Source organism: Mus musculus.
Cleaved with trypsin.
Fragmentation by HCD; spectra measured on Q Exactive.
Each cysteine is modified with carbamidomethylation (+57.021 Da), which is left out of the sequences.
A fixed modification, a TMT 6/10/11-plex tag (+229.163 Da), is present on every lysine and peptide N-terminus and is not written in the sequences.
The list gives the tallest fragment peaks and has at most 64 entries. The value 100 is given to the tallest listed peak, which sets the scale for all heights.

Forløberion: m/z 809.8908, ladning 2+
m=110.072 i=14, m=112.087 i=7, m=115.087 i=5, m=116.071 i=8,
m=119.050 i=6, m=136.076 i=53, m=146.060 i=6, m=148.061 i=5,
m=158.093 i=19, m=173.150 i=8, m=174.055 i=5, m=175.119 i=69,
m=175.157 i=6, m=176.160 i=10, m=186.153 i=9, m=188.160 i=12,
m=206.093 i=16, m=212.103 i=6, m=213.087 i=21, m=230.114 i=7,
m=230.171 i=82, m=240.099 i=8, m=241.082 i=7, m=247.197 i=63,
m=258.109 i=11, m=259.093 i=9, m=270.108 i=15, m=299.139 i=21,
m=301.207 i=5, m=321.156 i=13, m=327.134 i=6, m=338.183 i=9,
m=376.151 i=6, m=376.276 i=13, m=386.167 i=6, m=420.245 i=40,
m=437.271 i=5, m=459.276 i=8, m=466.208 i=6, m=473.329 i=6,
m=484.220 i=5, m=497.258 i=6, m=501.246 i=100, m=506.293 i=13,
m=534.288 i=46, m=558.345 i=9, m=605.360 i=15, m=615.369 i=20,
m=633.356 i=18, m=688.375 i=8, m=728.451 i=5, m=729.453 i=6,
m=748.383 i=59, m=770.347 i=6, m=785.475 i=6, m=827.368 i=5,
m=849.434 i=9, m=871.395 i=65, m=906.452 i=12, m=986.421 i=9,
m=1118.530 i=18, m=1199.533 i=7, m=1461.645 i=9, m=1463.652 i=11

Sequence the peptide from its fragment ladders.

Charge 2+ and m/z 809.8908 put the neutral mass of the precursor at 1617.767 Da.

The y ladder begins at 19.018 (water plus a proton) and is read from the C-terminus:
y1 175.119: +156.101 = R
y2 338.183: +163.064 = Y
y3 501.246: +163.063 = Y
y 770.347: +269.101 = an unresolved gap
y 871.395: +101.048 = T
y 986.421: +115.026 = D
y 1199.533: +213.112 = possibly G + R, or N + V
Intact peptide (MH+) less the final y ion: 419.24 = W(+3.99) with the terminal +229.16

The b-ion series, read from the N-terminus, with a start of 1.007 (one proton):
b1 420.245: +419.238 = W(+3.99) with the terminal +229.16
b2 534.288: +114.043 = N
b3 633.356: +99.068 = V
b4 748.383: +115.027 = D
b5 849.434: +101.051 = T
b6 906.452: +57.018 = G
b8 1118.530: +212.078 = possibly D + P
Going from the last b ion to the whole peptide (MH+ minus water): 482.23 = an unresolved gap

Partial sequence: W[+3.9949]NVDTG[212.078 Da]YYR.

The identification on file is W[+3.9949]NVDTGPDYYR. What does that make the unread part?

PD weighs 212.080, for the gap of 212.078.
The whole peptide comes to 1617.763 Da, against 1617.767 measured.

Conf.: 0.90
Fragment ions: 112.087 -> imm(R-NH3), 136.076 -> imm(Y), 158.093 -> y1-NH3, 175.119 -> y1, 213.087 -> PD internal, 230.171 -> cleaved tag, 270.108 -> GPD internal, 299.139 -> YY-CO internal, 321.156 -> y2-NH3, 327.134 -> YY internal, 338.183 -> y2, 376.151 -> PDY internal, 420.245 -> b1, 484.220 -> y3-NH3, 501.246 -> y3, 506.293 -> a2, 534.288 -> b2, 605.360 -> a3, 633.356 -> b3, 748.383 -> b4, 770.347 -> y6, 849.434 -> b5, 871.395 -> y7, 906.452 -> b6, 986.421 -> y8, 1118.530 -> b8, 1199.533 -> y10